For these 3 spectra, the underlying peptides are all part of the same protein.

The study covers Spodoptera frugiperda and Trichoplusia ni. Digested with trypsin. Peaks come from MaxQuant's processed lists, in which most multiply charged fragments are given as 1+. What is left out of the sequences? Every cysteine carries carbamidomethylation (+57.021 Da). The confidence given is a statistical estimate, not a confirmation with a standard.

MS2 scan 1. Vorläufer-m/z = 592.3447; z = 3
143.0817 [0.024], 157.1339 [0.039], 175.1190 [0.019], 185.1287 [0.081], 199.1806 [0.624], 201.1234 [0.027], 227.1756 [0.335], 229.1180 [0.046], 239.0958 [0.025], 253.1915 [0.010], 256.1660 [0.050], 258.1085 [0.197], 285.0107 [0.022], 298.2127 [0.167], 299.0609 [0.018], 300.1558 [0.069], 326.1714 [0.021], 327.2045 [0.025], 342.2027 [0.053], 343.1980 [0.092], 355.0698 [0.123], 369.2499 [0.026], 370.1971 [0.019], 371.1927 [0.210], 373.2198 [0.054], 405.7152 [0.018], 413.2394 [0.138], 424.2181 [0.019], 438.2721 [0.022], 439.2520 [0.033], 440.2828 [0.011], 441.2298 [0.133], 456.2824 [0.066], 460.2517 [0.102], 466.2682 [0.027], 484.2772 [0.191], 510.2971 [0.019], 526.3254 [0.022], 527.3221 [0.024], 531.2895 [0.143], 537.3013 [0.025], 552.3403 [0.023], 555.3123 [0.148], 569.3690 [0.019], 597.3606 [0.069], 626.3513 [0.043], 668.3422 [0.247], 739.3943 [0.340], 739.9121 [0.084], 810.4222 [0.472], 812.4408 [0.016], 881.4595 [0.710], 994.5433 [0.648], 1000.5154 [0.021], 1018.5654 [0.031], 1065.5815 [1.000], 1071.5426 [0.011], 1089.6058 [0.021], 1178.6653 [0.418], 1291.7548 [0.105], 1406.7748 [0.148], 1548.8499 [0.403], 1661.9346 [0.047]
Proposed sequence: LLAADLLALAAAHASPTR (0.99)
Marked peaks:
143.0817 [0.024] int. AA, 157.1339 [0.039] int. LA-CO, 175.1190 [0.019] y1, 185.1287 [0.081] int. LA, 199.1806 [0.624] a2, 201.1234 [0.027] int. DL-CO, 227.1756 [0.335] b2, 229.1180 [0.046] int. DL, 239.0958 [0.025] none, 253.1915 [0.010] none, 256.1660 [0.050] int. LAA, 258.1085 [0.197] int. AAD, 285.0107 [0.022] none, 298.2127 [0.167] b3, 299.0609 [0.018] none, 300.1558 [0.069] int. ADL, 326.1714 [0.021] none, 327.2045 [0.025] int. ALAA, 342.2027 [0.053] int. DLL, 343.1980 [0.092] none, 355.0698 [0.123] none, 369.2499 [0.026] b4, 370.1971 [0.019] y7 2+, 371.1927 [0.210] int. LAAD, 373.2198 [0.054] y3, 405.7152 [0.018] y8 2+, 413.2394 [0.138] int. ADLL, 424.2181 [0.019] none, 438.2721 [0.022] none, 439.2520 [0.033] none, 440.2828 [0.011] none, 441.2298 [0.133] y9 2+, 456.2824 [0.066] a5, 460.2517 [0.102] y4, 466.2682 [0.027] b5-H2O, 484.2772 [0.191] b5, 510.2971 [0.019] none, 526.3254 [0.022] none, 527.3221 [0.024] none, 531.2895 [0.143] y5, 537.3013 [0.025] none, 552.3403 [0.023] none, 555.3123 [0.148] none, 569.3690 [0.019] a6, 597.3606 [0.069] b6, 626.3513 [0.043] none, 668.3422 [0.247] y6, 739.3943 [0.340] none, 739.9121 [0.084] none, 810.4222 [0.472] y8, 812.4408 [0.016] none, 881.4595 [0.710] y9, 994.5433 [0.648] y10, 1000.5154 [0.021] none, 1018.5654 [0.031] none, 1065.5815 [1.000] y11, 1071.5426 [0.011] none, 1089.6058 [0.021] none, 1178.6653 [0.418] y12, 1291.7548 [0.105] y13, 1406.7748 [0.148] y14, 1548.8499 [0.403] y16, 1661.9346 [0.047] y17

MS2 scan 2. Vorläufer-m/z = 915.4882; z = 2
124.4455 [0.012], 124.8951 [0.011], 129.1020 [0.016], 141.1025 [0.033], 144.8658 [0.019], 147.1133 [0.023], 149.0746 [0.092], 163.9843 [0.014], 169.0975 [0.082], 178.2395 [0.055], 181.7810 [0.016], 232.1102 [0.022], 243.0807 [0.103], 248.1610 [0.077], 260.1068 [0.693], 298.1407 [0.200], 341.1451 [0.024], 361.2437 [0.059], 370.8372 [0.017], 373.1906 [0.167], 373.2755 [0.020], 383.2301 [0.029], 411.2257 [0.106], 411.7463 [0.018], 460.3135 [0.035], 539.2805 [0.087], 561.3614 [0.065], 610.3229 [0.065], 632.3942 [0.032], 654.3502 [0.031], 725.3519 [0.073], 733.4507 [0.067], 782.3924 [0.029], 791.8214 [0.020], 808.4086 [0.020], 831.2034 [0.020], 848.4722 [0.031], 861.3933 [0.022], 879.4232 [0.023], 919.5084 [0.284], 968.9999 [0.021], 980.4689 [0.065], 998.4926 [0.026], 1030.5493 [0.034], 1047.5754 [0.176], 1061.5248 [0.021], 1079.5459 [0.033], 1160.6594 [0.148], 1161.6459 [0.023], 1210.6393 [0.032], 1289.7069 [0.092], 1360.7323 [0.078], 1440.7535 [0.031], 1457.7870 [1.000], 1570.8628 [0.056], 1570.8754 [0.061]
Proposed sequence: MQLPAELQADTATVLTK (0.99)
Marked peaks:
124.4455 [0.012] none, 124.8951 [0.011] none, 129.1020 [0.016] y1-H2O, 141.1025 [0.033] int. PA-CO, 144.8658 [0.019] none, 147.1133 [0.023] y1, 149.0746 [0.092] none, 163.9843 [0.014] none, 169.0975 [0.082] int. PA, 178.2395 [0.055] none, 181.7810 [0.016] none, 232.1102 [0.022] a2, 243.0807 [0.103] b2-NH3, 248.1610 [0.077] y2, 260.1068 [0.693] b2, 298.1407 [0.200] int. PAE, 341.1451 [0.024] none, 361.2437 [0.059] y3, 370.8372 [0.017] none, 373.1906 [0.167] b3, 373.2755 [0.020] none, 383.2301 [0.029] none, 411.2257 [0.106] int. LPAE, 411.7463 [0.018] none, 460.3135 [0.035] y4, 539.2805 [0.087] int. PAELQ, 561.3614 [0.065] y5, 610.3229 [0.065] int. PAELQA, 632.3942 [0.032] y6, 654.3502 [0.031] none, 725.3519 [0.073] none, 733.4507 [0.067] y7, 782.3924 [0.029] none, 791.8214 [0.020] none, 808.4086 [0.020] none, 831.2034 [0.020] none, 848.4722 [0.031] y8, 861.3933 [0.022] none, 879.4232 [0.023] none, 919.5084 [0.284] y9, 968.9999 [0.021] none, 980.4689 [0.065] none, 998.4926 [0.026] none, 1030.5493 [0.034] y10-NH3, 1047.5754 [0.176] y10, 1061.5248 [0.021] none, 1079.5459 [0.033] none, 1160.6594 [0.148] y11, 1161.6459 [0.023] none, 1210.6393 [0.032] none, 1289.7069 [0.092] y12, 1360.7323 [0.078] y13, 1440.7535 [0.031] y14-NH3, 1457.7870 [1.000] y14, 1570.8628 [0.056] y15, 1570.8754 [0.061] none

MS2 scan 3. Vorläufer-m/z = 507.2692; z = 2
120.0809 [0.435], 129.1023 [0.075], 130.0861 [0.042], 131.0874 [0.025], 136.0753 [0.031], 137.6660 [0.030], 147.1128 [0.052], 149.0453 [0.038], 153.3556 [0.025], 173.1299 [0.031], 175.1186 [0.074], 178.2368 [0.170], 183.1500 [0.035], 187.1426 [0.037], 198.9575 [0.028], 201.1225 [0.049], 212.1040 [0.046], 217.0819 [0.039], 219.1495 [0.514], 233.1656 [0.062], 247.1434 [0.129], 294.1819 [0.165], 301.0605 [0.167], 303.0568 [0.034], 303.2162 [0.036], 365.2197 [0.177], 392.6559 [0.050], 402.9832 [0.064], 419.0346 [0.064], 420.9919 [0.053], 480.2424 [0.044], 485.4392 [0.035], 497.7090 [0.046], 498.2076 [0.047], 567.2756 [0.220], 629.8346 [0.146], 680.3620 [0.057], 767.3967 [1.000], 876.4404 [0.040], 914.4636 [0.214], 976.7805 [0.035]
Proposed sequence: VFSLSGEFK (0.99)
Marked peaks:
120.0809 [0.435] immonium F, 129.1023 [0.075] y1-H2O, 130.0861 [0.042] y1-NH3, 131.0874 [0.025] none, 136.0753 [0.031] none, 137.6660 [0.030] none, 147.1128 [0.052] y1, 149.0453 [0.038] none, 153.3556 [0.025] none, 173.1299 [0.031] int. SL-CO, 175.1186 [0.074] none, 178.2368 [0.170] none, 183.1500 [0.035] none, 187.1426 [0.037] none, 198.9575 [0.028] none, 201.1225 [0.049] int. SL, 212.1040 [0.046] none, 217.0819 [0.039] none, 219.1495 [0.514] a2, 233.1656 [0.062] none, 247.1434 [0.129] b2, 294.1819 [0.165] y2, 301.0605 [0.167] none, 303.0568 [0.034] none, 303.2162 [0.036] none, 365.2197 [0.177] none, 392.6559 [0.050] none, 402.9832 [0.064] none, 419.0346 [0.064] none, 420.9919 [0.053] none, 480.2424 [0.044] y4, 485.4392 [0.035] none, 497.7090 [0.046] none, 498.2076 [0.047] none, 567.2756 [0.220] y5, 629.8346 [0.146] none, 680.3620 [0.057] y6, 767.3967 [1.000] y7, 876.4404 [0.040] none, 914.4636 [0.214] y8, 976.7805 [0.035] none

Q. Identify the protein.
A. U5 small nuclear ribonucleoprotein 200 kDa helicase (LOC113505650, A0A7E5WTU0, Trichoplusia ni).